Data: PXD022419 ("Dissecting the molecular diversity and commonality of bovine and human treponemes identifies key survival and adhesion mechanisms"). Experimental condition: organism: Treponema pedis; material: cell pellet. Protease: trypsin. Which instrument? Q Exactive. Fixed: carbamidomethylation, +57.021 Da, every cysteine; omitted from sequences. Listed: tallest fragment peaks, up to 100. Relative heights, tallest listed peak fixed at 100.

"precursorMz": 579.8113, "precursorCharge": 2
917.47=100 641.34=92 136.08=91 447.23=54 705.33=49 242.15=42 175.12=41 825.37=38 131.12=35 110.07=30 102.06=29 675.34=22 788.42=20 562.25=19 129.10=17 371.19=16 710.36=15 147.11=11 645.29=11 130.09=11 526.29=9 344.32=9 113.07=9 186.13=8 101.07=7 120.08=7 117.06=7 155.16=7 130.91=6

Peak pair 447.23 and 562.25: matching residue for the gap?
That is a gap of 115.02, so it matches aspartate (D) (residue mass 115.03).

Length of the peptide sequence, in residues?
10 amino acid residues.

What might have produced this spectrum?
LQEILDSANR
ID confidence: 0.99
Close rivals: none

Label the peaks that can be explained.
101.07: imm(Q)
102.06: imm(E)
175.12: y1
242.15: b2
371.19: b3
447.23: y4
562.25: y5
675.34: y6
917.47: y8

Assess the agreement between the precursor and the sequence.
We calculate m/z 579.8093, so the error is +3.4 ppm.

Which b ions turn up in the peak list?
b2 and b3.